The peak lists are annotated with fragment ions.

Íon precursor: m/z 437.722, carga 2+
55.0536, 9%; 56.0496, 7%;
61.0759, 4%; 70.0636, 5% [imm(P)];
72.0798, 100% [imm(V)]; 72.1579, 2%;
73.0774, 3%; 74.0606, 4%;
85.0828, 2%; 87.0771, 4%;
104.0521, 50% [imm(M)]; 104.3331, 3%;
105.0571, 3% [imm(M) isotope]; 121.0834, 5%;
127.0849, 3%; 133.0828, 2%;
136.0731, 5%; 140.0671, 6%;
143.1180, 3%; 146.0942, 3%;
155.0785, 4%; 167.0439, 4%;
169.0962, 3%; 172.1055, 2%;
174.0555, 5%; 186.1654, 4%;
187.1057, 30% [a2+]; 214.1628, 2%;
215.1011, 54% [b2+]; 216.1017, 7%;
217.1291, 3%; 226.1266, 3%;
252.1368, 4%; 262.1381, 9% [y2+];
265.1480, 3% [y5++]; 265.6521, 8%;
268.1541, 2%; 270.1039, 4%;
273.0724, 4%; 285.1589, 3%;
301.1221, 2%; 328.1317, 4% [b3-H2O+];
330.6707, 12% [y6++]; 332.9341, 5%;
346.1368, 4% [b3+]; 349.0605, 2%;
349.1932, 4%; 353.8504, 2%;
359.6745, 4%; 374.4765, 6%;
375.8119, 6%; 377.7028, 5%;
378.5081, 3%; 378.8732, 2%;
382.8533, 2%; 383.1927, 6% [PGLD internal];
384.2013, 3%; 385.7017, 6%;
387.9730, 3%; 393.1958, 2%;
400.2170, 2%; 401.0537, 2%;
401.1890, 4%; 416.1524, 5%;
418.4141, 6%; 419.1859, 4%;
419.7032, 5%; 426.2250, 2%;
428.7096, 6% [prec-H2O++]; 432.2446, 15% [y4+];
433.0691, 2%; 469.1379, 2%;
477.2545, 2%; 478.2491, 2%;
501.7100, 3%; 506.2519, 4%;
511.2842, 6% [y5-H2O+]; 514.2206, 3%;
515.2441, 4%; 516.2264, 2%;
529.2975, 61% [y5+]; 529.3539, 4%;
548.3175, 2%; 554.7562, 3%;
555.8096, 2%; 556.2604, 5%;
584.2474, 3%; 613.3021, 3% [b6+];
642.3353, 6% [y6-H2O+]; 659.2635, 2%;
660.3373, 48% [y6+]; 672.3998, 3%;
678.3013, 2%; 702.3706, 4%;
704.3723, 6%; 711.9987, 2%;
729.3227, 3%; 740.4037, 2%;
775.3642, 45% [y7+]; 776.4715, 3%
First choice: VDMPGLDK
Confidence: highly likely, 95%
Chemical formula: C37H63N9O13S | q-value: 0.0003 | Neutral mass: 873.429 Da | Residues the ladder does not order: G5-L6, D7-K8

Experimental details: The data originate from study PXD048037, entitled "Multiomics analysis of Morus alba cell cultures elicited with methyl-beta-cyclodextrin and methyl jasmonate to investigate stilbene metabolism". Species sampled: Morus alba. Conditions of this sample: material: suspension culture cells; extract: total protein, phenol extraction, tryptic digest. Protease used: trypsin. The measurements used 6550 iFunnel Q-TOF LC/MS as the mass spectrometer and CID for fragmentation.